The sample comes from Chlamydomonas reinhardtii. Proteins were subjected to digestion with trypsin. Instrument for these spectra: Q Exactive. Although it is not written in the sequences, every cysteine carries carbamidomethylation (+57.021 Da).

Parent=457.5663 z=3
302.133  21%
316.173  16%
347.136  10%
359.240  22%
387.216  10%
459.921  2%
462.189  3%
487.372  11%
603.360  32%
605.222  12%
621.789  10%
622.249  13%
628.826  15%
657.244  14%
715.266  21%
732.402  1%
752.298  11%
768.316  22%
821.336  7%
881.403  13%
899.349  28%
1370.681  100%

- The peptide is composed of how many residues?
  Residues: 11.

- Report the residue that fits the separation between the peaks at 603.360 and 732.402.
  Gap 129.042: glutamate (E), residue mass 129.043.

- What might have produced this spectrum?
  KN[Deamidated]HEEEMLALR (90%)

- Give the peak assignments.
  {"359.24": "y3", "603.36": "y5", "621.79": "y10^2+", "622.25": "b5-NH3", "732.40": "y6", "768.32": "b6", "899.35": "b7"}

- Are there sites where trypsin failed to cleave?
  1 found, after K1.